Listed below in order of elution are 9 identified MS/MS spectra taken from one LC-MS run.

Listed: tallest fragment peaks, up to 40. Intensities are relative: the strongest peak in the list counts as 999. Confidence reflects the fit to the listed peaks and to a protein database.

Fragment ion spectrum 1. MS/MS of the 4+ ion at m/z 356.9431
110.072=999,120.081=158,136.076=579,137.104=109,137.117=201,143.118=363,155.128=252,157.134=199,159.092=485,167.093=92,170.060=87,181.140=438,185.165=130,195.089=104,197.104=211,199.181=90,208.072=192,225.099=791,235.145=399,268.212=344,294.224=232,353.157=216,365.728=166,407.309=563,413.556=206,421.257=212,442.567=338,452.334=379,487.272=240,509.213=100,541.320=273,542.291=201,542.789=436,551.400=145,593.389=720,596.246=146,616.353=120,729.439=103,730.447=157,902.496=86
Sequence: VSHQAGDHWLIR(+6.02), probability 0.99
Modifications: a heavy SILAC label on R12 | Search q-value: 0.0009 | Taxon: Homo sapiens | Residues whose order the peaks leave open: H3-Q4, G6-D7
Annotation:
110.072	H immonium
159.092	W immonium
181.140	y1
197.104	internal SH-28
225.099	internal SH
294.224	y2
353.157	internal SHQ
365.728	y5^2+
407.309	y3
413.556	y10^3+
442.567	y11^3+
487.272	y8^2+
542.291	y9-18^2+
542.789	y9-17^2+
593.389	y4
730.447	y5
902.496	y7

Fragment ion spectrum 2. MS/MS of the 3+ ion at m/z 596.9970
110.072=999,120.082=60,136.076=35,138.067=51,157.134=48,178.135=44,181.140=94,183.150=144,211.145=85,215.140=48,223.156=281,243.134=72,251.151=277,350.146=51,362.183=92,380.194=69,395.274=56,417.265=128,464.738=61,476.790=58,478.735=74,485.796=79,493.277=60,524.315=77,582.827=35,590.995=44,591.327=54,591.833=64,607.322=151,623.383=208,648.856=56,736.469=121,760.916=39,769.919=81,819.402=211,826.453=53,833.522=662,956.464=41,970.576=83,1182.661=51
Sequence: HLEINPDHPIVETLR(+6.02), probability 0.99
Modifications: a heavy SILAC label on R15 | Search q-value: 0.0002 | Taxon: Homo sapiens | Residues whose order the peaks leave open: H1-L2, P6-D7, T13-L14
Annotation:
110.072	H immonium
181.140	y1
183.150	internal PI-28
211.145	internal PI
215.140	internal TL
223.156	a2
243.134	internal LE
251.151	b2
350.146	internal PDH
362.183	b3-18
380.194	b3
395.274	y3
417.265	y7^2+
476.790	y8-18^2+
478.735	b8^2+
485.796	y8^2+
493.277	b4
524.315	y4
582.827	y10-18^2+
590.995	parent-18^3+
591.327	parent-17^3+
591.833	y10^2+
607.322	b5
623.383	y5
648.856	y11^2+
736.469	y6
760.916	y13-18^2+
769.919	y13^2+
819.402	b7
833.522	y7
956.464	b8
970.576	y8
1182.661	y10

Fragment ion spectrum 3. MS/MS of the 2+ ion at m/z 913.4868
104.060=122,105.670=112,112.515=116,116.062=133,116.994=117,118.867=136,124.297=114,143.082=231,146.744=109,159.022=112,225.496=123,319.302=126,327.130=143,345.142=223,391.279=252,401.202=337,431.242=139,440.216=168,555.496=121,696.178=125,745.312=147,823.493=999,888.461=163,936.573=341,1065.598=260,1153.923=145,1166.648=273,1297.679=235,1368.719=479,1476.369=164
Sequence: AASDIAMTELPPTHPIR(+6.02), probability 0.99
Modifications: a heavy SILAC label on R17 | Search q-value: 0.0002 | Taxon: Homo sapiens | Residues whose order the peaks leave open: S3-D4, P11-H14, P15-R17
Annotation:
143.082	b2
327.130	b4-18
345.142	b4
391.279	y3
440.216	b5-18
823.493	y7
936.573	y8
1065.598	y9
1166.648	y10
1297.679	y11
1368.719	y12

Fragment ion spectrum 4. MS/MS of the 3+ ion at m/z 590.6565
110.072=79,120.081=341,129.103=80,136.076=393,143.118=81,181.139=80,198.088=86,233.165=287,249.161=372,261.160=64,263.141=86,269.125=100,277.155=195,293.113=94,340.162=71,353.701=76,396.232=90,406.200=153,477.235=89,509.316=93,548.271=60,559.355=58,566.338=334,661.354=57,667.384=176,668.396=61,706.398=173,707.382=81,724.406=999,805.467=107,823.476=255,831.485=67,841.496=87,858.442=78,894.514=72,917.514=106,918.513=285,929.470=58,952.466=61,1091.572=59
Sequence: IYELAAGGTAVGTGLNTR(+6.02), probability 0.99
Modifications: a heavy SILAC label on R18 | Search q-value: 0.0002 | Taxon: Homo sapiens | Residues whose order the peaks leave open: I1-Y2, L4-A6, G7-T9, N16-T17
Annotation:
136.076	Y immonium
181.139	y1
249.161	a2
277.155	b2
293.113	internal YE
353.701	y7-18^2+
396.232	y3
406.200	b3
477.235	internal YELA
509.316	y4
566.338	y5
661.354	b6
667.384	y6
706.398	y7-18
707.382	y7-17
724.406	y7
805.467	y8-18
823.476	y8
858.442	b9-18
894.514	y9
929.470	b10-18

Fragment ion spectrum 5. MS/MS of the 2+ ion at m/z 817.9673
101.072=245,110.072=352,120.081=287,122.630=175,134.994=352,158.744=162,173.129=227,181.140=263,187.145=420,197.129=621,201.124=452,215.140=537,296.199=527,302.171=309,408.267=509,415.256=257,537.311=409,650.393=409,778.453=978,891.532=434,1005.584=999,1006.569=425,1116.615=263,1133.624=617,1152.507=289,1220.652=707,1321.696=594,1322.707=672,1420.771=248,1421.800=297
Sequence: LTVTSQNLQLENLR(+6.02), probability 0.99
Modifications: a heavy SILAC label on R14 | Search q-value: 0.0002 | Taxon: Homo sapiens | Residues whose order the peaks leave open: L1-T2, N12-L13
Annotation:
101.072	Q immonium
173.129	internal TV-28
181.140	y1
187.145	a2
197.129	b2-18
201.124	internal TV
215.140	b2
296.199	b3-18
302.171	internal TVT
408.267	y3
415.256	b4
537.311	y4
650.393	y5
778.453	y6
891.532	y7
1005.584	y8
1116.615	y9-17
1133.624	y9
1220.652	y10
1321.696	y11
1322.707	y11 iso1
1420.771	y12

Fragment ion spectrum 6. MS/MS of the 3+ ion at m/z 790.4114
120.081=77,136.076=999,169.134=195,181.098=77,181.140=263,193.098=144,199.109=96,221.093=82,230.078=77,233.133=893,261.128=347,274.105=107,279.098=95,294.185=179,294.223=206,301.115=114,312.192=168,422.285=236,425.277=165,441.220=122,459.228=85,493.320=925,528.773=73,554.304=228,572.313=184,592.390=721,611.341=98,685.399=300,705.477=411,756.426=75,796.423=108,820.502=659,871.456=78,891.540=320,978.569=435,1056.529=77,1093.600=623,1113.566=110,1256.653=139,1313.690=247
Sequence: M(+15.99)LPTIIADNAGYDSADLVAQLR(+6.02), probability 0.99
Modifications: oxidation on M1 and a heavy SILAC label on R22 | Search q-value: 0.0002 | Taxon: Homo sapiens | Residues whose order the peaks leave open: M1-L2, P3-T4, N9-A10
Annotation:
136.076	Y immonium
181.098	internal PT-18
181.140	y1
193.098	internal GY-28
199.109	internal PT
221.093	internal GY
230.078	internal DN
233.133	a2
261.128	b2
274.105	internal DSA
279.098	internal YD
294.185	b3-64
294.223	y2
301.115	internal ADN
312.192	internal LPT
422.285	y3
425.277	internal LPTI
441.220	b4-18
459.228	b4
493.320	y4
554.304	b5-18
572.313	b5
592.390	y5
611.341	internal PTIIAD
685.399	b6
705.477	y6
756.426	b7
820.502	y7
871.456	b8
891.540	y8
978.569	y9
1093.600	y10
1113.566	b11
1256.653	y11
1313.690	y12

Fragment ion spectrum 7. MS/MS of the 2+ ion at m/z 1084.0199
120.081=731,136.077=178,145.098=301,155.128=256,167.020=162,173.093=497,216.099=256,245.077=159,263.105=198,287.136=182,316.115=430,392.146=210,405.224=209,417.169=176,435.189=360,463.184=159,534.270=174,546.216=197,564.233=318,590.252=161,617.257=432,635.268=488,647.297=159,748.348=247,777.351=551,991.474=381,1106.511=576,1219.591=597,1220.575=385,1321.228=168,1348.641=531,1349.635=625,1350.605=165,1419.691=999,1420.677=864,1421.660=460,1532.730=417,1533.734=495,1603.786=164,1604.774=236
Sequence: TAFDEAIAELDTLNEESYK(+8.01), probability 0.99
Modifications: a heavy SILAC label on K19 | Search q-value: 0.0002 | Taxon: Homo sapiens | Residues whose order the peaks leave open: T1-A2, F3-D4, T12-L13, N14-E15, S17-Y18
Annotation:
120.081	F immonium
136.077	Y immonium
145.098	a2
155.128	y1
173.093	b2
245.077	internal DE
263.105	internal FD
316.115	internal DEA
392.146	internal FDE
405.224	y3
417.169	b4-18
435.189	b4
463.184	internal AFDE
534.270	y4
546.216	b5-18
564.233	b5
617.257	b6-18
635.268	b6
748.348	b7
777.351	y6
991.474	y8
1106.511	y9
1219.591	y10
1348.641	y11
1349.635	y11 iso1
1419.691	y12
1532.730	y13
1533.734	y13 iso1
1603.786	y14

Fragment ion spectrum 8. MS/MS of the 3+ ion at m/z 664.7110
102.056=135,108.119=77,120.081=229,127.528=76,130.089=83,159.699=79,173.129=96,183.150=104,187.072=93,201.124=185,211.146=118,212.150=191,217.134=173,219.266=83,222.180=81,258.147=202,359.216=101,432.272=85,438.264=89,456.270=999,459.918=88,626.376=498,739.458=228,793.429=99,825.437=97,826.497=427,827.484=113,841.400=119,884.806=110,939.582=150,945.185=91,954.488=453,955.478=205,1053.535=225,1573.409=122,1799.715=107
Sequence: LPIDVTEGEVISLGLPFGK(+8.01), probability 0.99
Modifications: a heavy SILAC label on K19 | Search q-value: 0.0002 | Taxon: Homo sapiens | Residues whose order the peaks leave open: L1-P2, I3-G8, G14-L15, G18-K19
Annotation:
102.056	E immonium
120.081	F immonium
173.129	internal VT-28
183.150	a2
187.072	internal EG
201.124	internal VT
211.146	b2
212.150	y2
258.147	internal SLG
359.216	y3
456.270	y4
626.376	y6
739.458	y7
825.437	b8
826.497	y8
939.582	y9
954.488	b9
1053.535	b10

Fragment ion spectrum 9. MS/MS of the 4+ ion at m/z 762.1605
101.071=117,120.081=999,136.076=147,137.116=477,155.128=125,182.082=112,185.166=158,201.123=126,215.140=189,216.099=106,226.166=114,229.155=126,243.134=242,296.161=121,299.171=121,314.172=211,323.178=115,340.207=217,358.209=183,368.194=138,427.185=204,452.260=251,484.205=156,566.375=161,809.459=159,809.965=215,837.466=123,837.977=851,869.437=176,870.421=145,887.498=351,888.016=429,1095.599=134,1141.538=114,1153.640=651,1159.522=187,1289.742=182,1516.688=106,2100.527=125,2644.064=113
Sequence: ELASQPDVDGFLVGGASLK(+8.01)PEFVDIINAK(+8.01), probability 0.90
Modifications: a heavy SILAC label on K19 and a heavy SILAC label on K29 | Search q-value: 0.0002 | Taxon: Homo sapiens | Residues whose order the peaks leave open: E1-L2, S4-F11, G15-L18, P20-D24
Annotation:
101.071	Q immonium
120.081	F immonium
137.116	y1-18
155.128	y1
201.123	internal SL
215.140	a2
216.099	internal SQ
226.166	y2
243.134	b2
296.161	b3-18
299.171	internal INA
314.172	b3
323.178	y3-17
340.207	y3
427.185	internal PDVD
484.205	internal PDVDG
566.375	y5
809.459	y15^2+
809.965	y15^2+ iso1
837.977	y16^2+
887.498	y17^2+
1141.538	b11-18
1153.640	y10
1159.522	b11
1289.742	y11

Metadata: The sample originates from Homo sapiens. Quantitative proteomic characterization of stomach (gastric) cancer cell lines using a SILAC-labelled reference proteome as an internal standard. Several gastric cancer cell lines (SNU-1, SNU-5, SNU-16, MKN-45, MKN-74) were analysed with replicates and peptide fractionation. Conditions of this sample: strain: SNU-16; material: cells; health: stomach cancer; fraction: fraction 6. Cleaved with trypsin. Recorded with HCD fragmentation (instrument: Q Exactive).